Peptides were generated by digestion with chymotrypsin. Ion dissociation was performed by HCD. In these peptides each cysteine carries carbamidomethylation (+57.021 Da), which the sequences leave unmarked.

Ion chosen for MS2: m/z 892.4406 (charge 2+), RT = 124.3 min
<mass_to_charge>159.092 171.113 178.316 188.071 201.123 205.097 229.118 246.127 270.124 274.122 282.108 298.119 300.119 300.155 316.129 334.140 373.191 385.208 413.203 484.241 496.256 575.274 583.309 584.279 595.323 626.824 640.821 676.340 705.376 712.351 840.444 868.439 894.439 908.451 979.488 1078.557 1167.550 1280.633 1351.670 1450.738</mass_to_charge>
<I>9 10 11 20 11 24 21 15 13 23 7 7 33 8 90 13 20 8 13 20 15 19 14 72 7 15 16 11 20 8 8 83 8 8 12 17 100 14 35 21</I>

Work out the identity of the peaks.
* 205.10 = y1 +W
* 334.14 = y2 +E
* 274.12 = b2 +CL
* 373.19 = b3 +V
* 705.38 = b6 +KGF
* 868.44 = b7 +Y
* 1167.55 = b10 +PSD
* 584.28 = b10²⁺
* 1280.63 = b11 +I
* 640.82 = b11²⁺
* 1351.67 = b12 +A
* 676.34 = b12²⁺
* 1450.74 = b13 +V
* 316.13 = y2-H2O
* 575.27 = b10-H2O²⁺
* 246.13 = a2
* 840.44 = a7
* 171.11 = int. AV
* 201.12 = int. DI-CO
* 229.12 = int. DI
* 282.11 = int. PSD-H2O
* 300.12 = int. PSD
* 300.16 = int. DIA
* 413.20 = int. PSDI
* 484.24 = int. PSDIA
* 496.26 = int. KGFY
* 583.31 = int. PSDIAV
* 159.09 = imm W

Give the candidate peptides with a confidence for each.
CLVKGFYPSDIAVEW (prob. 0.99)